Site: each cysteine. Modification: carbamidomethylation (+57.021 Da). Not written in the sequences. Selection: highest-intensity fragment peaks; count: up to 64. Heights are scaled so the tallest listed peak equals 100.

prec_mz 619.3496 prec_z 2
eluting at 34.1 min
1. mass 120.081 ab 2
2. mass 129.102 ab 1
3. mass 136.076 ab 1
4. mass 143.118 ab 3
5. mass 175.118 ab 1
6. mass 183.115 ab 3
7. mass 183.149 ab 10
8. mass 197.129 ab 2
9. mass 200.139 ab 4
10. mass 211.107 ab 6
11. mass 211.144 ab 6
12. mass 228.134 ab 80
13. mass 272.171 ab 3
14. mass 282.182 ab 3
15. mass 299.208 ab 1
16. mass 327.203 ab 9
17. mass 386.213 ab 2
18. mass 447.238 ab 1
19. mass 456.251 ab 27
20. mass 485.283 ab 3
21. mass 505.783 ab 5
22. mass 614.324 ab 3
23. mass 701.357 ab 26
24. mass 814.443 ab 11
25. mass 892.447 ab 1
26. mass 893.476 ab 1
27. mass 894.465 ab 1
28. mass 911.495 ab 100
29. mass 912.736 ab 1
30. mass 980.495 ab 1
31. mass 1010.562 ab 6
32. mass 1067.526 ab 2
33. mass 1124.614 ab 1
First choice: LNVPISEVNPR (0.99)
Modified residues: none | Precursor error: +1.6 ppm | Matched intensity: 94% | Backbone bonds with an ion: 10 of 10 | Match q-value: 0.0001 | Stretches of unproven order: none
Annotation:
175.12: y1
183.15: int(PI-CO)
197.13: int(VP)
200.14: a2
211.11: b2-NH3
211.14: int(PI)
228.13: b2
272.17: y2
299.21: a3
327.20: b3
386.21: y3
456.25: y8^2
485.28: y4
505.78: y9^2
614.32: y5
701.36: y6
814.44: y7
893.48: y8-H2O
894.47: y8-NH3
911.50: y8
1010.56: y9
1124.61: y10

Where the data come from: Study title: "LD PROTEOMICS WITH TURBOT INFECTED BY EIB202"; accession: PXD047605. This sample is of Scophthalmus maximus origin. Experimental condition: material: liver lipid droplets; time: 48 hours post-injection; treatment: PBS injection (control). Digestion was done with trypsin. Instrument: Q Exactive HF (fragmentation by HCD).